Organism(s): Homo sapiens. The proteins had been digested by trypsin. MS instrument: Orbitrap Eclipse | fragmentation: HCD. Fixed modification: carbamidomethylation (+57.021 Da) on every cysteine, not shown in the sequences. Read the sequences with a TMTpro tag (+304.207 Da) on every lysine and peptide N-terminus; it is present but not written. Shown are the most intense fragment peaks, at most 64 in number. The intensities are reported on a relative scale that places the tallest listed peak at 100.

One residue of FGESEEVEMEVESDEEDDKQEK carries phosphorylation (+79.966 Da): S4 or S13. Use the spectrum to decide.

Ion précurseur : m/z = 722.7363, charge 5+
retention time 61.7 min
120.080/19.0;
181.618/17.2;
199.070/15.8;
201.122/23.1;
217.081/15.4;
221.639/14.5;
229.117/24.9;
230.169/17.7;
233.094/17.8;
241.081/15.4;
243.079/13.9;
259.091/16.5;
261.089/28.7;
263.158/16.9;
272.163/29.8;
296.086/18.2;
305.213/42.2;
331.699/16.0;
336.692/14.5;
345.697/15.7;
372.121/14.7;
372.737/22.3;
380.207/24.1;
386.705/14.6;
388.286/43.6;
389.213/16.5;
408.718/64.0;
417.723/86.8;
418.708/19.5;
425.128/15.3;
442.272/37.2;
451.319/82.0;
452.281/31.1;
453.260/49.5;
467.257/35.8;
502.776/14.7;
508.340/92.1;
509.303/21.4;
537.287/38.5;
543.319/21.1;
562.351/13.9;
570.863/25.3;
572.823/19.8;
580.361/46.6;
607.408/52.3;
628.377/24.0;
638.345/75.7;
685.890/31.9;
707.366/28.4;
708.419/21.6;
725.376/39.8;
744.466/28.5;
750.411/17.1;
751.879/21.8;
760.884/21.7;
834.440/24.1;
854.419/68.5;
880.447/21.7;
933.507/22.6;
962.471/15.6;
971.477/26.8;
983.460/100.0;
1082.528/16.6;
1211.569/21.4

The location is S13: FGESEEVEMEVES[Phospho]DEEDDKQEK. Checked against b4 at 725.376, b5 at 854.419 and b6 at 983.460: S13 fits, no fit for S4.

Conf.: 0.99
Peak labels: [(451.319, "y1 +K"), (580.361, "y2 +E"), (708.419, "y3 +Q"), (570.863, "y4(2+) +K"), (628.377, "y5(2+) +D"), (685.890, "y6(2+) +D"), (750.411, "y7(2+) +E"), (452.281, "b1 +F"), (509.303, "b2 +G"), (638.345, "b3 +E"), (725.376, "b4 +S"), (854.419, "b5 +E"), (983.460, "b6 +E"), (1082.528, "b7 +V"), (1211.569, "b8 +E"), (562.351, "y2-18"), (971.477, "y11-98(2+)"), (707.366, "b4-18"), (120.080, "imm. F"), (305.213, "tag ion")]